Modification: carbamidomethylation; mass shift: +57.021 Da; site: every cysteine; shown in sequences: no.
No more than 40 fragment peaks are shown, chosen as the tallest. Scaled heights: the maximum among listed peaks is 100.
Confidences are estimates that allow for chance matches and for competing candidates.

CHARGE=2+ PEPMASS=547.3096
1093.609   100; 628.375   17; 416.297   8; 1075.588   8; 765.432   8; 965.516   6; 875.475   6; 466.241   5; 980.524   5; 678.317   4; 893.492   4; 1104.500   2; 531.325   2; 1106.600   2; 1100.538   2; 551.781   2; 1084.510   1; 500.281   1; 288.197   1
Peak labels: 416.297 = y3, 531.325 = y4, 628.375 = y5, 765.432 = y6, 893.492 = y7, 980.524 = y8, 466.241 = b4, 678.317 = b6, 875.475 = y7-H2O, 1093.609 = prec
Proposed peptide: LSQHPDIRK
P(correct): 0.99
Alternative assignments: none in contention
PTMs: none | Chemical formula: C47H80N16O14 | Precursor error: +0.6 ppm | Explained intensity: 86% | Backbone bonds with an ion: 6 of 8 | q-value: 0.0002 | Protein's organism: Mus musculus | Observed mass: 1092.605 Da | Stretches of unproven order: I7-K9

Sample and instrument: The sample under study is from Mus musculus. The protein sample was treated with trypsin for digestion. MS/MS acquired on timsTOF Pro 2. The peak lists were processed by MaxQuant, which moves fragments of known charge to their 1+ m/z.